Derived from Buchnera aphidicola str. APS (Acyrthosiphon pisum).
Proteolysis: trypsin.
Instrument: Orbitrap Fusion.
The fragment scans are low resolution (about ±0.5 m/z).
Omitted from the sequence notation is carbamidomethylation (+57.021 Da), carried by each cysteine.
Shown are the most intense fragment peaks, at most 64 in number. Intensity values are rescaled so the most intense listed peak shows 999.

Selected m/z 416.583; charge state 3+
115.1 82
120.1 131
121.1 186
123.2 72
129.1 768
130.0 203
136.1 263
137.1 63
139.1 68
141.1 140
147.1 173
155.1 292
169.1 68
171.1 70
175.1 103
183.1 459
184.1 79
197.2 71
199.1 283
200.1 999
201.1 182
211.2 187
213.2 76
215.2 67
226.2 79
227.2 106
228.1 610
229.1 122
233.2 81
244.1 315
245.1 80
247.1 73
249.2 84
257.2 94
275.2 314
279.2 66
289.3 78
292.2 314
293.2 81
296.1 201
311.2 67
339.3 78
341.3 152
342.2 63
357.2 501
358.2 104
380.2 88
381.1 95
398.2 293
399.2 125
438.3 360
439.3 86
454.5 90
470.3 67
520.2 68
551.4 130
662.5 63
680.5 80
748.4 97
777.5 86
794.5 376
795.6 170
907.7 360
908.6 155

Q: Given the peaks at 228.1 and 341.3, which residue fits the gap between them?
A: Gap 113.2: leucine or isoleucine (L/I), residue mass 113.1.

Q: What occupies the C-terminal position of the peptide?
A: It is lysine (K).

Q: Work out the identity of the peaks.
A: 129.1 y1-H2O, 136.1 Imm-Y, 147.1 y1, 171.1 b3^2, 200.1 a2, 211.2 b2-NH3, 228.1 b2, 257.2 y2-H2O, 275.2 y2, 341.3 b3, 398.2 y6^2, 438.3 y3, 439.3 y3 iso1, 454.5 y7^2, 551.4 y4, 662.5 y5-H2O, 680.5 y5, 794.5 y6, 795.6 y6 iso1, 907.7 y7, 908.6 y7 iso1

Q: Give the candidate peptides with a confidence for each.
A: INIINEIYKK
ID confidence: 0.99

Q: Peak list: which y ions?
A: y1, y2, y3, y4, y5, y6 and y7.